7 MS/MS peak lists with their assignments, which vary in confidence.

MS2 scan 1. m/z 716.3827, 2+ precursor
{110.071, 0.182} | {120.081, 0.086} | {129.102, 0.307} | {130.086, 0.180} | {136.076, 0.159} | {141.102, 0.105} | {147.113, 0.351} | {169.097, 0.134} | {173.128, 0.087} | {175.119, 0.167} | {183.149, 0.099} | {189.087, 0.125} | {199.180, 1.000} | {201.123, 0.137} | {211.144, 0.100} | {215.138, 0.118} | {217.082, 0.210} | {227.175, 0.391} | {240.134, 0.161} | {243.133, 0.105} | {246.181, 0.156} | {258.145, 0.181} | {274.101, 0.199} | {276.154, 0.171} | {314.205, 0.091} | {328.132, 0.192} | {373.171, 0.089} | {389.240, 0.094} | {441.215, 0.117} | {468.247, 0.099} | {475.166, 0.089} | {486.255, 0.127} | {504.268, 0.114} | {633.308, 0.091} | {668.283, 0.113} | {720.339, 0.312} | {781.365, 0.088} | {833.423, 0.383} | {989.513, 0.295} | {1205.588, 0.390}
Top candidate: LLSEGVLSEEEVK (0.99)
Annotated peaks:
- 147.113: y1
- 246.181: y2
- 504.268: y4
- 633.308: y5
- 720.339: y6
- 833.423: y7
- 989.513: y9
- 1205.588: y11
- 227.175: b2
- 314.205: b3
- 129.102: y1-H2O
- 130.086: y1-NH3
- 486.255: y4-H2O
- 199.180: a2
- 173.128: LS-CO internal
- 189.087: SE-CO internal
- 201.123: LS internal
- 217.082: SE internal
- 274.101: SEG internal
- 373.171: SEGV internal
- 475.166: SEEE internal

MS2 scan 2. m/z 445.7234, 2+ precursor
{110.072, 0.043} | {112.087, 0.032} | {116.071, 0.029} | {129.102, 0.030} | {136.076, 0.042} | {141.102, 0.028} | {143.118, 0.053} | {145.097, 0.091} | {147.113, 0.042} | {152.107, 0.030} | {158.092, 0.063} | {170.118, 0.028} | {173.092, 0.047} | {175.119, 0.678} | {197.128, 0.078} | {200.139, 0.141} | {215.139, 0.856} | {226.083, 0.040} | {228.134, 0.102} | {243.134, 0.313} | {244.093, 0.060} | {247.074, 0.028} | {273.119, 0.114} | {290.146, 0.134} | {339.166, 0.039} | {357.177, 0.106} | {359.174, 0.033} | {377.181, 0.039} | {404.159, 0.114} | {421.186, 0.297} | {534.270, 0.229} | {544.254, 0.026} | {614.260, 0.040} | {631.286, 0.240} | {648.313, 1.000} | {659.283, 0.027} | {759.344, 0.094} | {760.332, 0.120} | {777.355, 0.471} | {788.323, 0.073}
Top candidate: LENLMDR (0.99)
Annotated peaks:
- 175.119: y1
- 290.146: y2
- 421.186: y3
- 534.270: y4
- 648.313: y5
- 777.355: y6
- 243.134: b2
- 357.177: b3
- 158.092: y1-NH3
- 273.119: y2-NH3
- 404.159: y3-NH3
- 631.286: y5-NH3
- 759.344: y6-H2O
- 760.332: y6-NH3
- 339.166: b3-H2O
- 215.139: a2
- 200.139: NL-CO internal
- 226.083: EN-H2O internal
- 228.134: NL internal
- 244.093: EN internal
- 247.074: MD internal
- 359.174: NLM internal
- 112.087: immonium R-NH3

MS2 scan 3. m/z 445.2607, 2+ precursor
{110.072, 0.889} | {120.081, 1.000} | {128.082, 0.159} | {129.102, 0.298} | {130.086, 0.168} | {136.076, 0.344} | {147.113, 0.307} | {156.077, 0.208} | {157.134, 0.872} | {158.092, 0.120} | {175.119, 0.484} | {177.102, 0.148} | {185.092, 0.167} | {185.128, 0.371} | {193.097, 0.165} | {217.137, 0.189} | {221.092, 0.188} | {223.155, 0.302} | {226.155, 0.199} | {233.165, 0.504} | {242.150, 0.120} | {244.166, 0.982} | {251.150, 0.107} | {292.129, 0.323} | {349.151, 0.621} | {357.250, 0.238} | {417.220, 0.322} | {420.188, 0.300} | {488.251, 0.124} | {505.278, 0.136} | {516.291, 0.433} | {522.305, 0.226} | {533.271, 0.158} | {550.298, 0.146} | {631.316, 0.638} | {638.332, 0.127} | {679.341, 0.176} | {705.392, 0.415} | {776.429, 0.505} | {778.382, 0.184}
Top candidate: IAGYQLPK (0.99)
Annotated peaks:
- 147.113: y1
- 244.166: y2
- 357.250: y3
- 705.392: y6
- 776.429: y7
- 185.128: b2
- 242.150: b3
- 533.271: b5
- 129.102: y1-H2O
- 130.086: y1-NH3
- 226.155: y2-H2O
- 157.134: a2
- 505.278: a5
- 292.129: AGY internal
- 349.151: GYQ internal
- 420.188: AGYQ internal
- 136.076: immonium Y

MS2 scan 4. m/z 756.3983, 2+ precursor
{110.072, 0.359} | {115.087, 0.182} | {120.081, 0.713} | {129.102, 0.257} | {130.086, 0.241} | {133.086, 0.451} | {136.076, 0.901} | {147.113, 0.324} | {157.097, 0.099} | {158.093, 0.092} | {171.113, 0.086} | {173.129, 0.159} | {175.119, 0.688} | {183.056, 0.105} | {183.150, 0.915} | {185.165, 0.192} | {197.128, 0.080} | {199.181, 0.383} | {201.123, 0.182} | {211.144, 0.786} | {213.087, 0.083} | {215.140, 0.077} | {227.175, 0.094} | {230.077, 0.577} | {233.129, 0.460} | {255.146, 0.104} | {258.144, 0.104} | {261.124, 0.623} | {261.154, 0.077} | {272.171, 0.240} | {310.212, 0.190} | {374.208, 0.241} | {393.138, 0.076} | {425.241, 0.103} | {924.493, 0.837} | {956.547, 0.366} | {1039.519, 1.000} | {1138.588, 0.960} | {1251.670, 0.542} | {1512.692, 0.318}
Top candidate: YPLVDGTFFLSPR (0.99)
Annotated peaks:
- 175.119: y1
- 272.171: y2
- 924.493: y8
- 1039.519: y9
- 1138.588: y10
- 1251.670: y11
- 261.124: b2
- 374.208: b3
- 158.093: y1-NH3
- 255.146: y2-NH3
- 233.129: a2
- 173.129: LS-CO internal
- 183.150: PL-CO internal
- 201.123: LS internal
- 211.144: PL internal
- 310.212: PLV internal
- 425.241: PLVD internal
- 120.081: immonium F
- 136.076: immonium Y

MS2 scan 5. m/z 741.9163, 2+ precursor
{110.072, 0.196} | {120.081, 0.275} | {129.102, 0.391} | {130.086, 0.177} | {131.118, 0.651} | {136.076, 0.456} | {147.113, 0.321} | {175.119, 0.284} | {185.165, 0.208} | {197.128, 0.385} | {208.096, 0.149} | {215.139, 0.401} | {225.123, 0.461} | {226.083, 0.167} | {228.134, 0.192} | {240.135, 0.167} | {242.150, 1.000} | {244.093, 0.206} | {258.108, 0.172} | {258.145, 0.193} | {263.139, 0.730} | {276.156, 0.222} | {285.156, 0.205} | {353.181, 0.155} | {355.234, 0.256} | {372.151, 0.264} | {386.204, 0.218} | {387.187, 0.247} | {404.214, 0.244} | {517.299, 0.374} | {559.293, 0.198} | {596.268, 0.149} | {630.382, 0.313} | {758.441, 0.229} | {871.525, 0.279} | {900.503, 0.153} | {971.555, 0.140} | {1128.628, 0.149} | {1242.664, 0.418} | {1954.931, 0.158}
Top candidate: QGVQVAALEVQNVK (0.80) / QINRRTPINNEK (0.05)
Annotated peaks (top candidate):
- 147.113: y1
- 900.503: y8
- 971.555: y9
- 285.156: b3
- 129.102: y1-H2O
- 130.086: y1-NH3

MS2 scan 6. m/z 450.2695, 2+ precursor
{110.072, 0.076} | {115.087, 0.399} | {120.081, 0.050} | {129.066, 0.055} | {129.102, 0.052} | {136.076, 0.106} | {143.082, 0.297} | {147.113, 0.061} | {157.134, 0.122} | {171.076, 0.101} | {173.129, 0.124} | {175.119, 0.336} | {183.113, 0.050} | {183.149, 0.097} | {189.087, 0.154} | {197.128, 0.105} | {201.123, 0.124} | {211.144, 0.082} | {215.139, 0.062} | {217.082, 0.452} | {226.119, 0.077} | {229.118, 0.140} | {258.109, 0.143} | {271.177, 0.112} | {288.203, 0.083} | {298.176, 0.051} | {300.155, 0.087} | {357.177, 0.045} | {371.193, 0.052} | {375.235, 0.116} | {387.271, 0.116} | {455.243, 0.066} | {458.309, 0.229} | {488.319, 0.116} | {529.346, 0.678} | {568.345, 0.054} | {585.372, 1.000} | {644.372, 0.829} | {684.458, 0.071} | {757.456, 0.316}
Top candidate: AALDAAVLR (0.99)
Annotated peaks:
- 175.119: y1
- 288.203: y2
- 387.271: y3
- 458.309: y4
- 529.346: y5
- 644.372: y6
- 757.456: y7
- 143.082: b2
- 371.193: b4
- 271.177: y2-NH3
- 115.087: a2
- 201.123: LD-CO internal
- 229.118: LD internal
- 258.109: DAA internal
- 300.155: ALD internal
- 357.177: DAAV internal

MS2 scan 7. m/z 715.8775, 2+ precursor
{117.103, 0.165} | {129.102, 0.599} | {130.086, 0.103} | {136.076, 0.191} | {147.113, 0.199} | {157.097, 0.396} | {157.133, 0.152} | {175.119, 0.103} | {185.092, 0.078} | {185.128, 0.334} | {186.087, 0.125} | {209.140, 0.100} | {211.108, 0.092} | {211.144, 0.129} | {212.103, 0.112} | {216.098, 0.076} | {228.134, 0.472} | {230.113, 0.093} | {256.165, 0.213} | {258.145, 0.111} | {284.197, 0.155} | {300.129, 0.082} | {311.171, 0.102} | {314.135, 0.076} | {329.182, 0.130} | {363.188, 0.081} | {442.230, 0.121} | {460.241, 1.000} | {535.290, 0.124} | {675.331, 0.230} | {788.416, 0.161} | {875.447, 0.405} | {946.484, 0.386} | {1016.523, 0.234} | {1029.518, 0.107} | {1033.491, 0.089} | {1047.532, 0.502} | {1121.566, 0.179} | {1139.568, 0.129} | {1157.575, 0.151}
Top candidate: GVVQTASLNTPSEK (0.99)
Annotated peaks:
- 147.113: y1
- 363.188: y3
- 460.241: y4
- 675.331: y6
- 788.416: y7
- 875.447: y8
- 946.484: y9
- 1047.532: y10
- 157.097: b2
- 256.165: b3
- 130.086: y1-NH3
- 258.145: y2-H2O
- 442.230: y4-H2O
- 1029.518: y10-H2O
- 1157.575: y11-H2O
- 129.102: a2
- 185.092: PS internal
- 212.103: QT-H2O internal
- 216.098: NT internal
- 228.134: VQ internal
- 230.113: QT internal
- 311.171: VQT-H2O internal
- 314.135: PSE internal
- 329.182: VQT internal

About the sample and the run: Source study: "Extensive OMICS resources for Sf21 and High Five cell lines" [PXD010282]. Species in the dataset: Spodoptera frugiperda and Trichoplusia ni. The protease used was trypsin. Fragment m/z values are singly charged equivalents where a charge could be assigned, and as recorded otherwise.